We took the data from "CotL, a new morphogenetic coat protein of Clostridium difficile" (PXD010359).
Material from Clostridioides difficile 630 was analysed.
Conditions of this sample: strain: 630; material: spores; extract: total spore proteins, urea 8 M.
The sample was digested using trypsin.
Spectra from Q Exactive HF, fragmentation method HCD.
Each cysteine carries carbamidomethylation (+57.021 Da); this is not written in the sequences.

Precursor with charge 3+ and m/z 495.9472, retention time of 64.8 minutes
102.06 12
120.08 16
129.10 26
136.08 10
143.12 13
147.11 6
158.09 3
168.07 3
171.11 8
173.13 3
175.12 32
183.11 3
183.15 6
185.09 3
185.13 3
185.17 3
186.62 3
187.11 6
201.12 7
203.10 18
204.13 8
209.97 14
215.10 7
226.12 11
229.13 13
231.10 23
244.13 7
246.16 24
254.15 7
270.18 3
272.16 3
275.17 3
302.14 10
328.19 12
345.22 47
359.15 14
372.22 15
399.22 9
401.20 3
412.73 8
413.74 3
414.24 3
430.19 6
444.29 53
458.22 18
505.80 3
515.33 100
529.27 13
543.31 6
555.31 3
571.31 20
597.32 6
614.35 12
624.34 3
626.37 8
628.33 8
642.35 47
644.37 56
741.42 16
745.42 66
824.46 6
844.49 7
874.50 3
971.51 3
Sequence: DKDVIAVTEAVVAR
Confidence: secure
Formula: C64H112N18O22
Calculated monoisotopic mass: 1484.8199 Da
Mass error: -0.1 ppm
Matched intensity: 80%
Bonds covered: 12 of 13
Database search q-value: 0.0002
Residues whose order the peaks leave open: D1-K2
Peak assignments: 102.06 (immonium E) | 143.12 (int. AV-CO) | 158.09 (y1-NH3) | 171.11 (int. AV) | 173.13 (int. VT-CO) | 175.12 (y1) | 183.11 (int. VT-H2O) | 185.13 (int. IA) | 187.11 (int. DV-CO) | 201.12 (int. VT) | 203.10 (int. TE-CO) | 215.10 (int. DV) | 226.12 (b2-H2O) | 229.13 (y2-NH3) | 231.10 (int. TE) | 244.13 (b2) | 246.16 (y2) | 254.15 (int. AVT-H2O) | 270.18 (int. AVV) | 272.16 (int. AVT) | 302.14 (int. TEA) | 345.22 (y3) | 359.15 (b3) | 399.22 (int. DVIA) | 401.20 (int. AVTE) | 412.73 (b8-H2O^2+) | 413.74 (y8-H2O^2+) | 414.24 (y8-NH3^2+) | 444.29 (y4) | 458.22 (b4) | 515.33 (y5) | 571.31 (b5) | 614.35 (a6) | 624.34 (b6-H2O) | 626.37 (y6-H2O) | 642.35 (b6) | 644.37 (y6) | 741.42 (b7) | 745.42 (y7) | 824.46 (b8-H2O) | 844.49 (y8) | 971.51 (b9)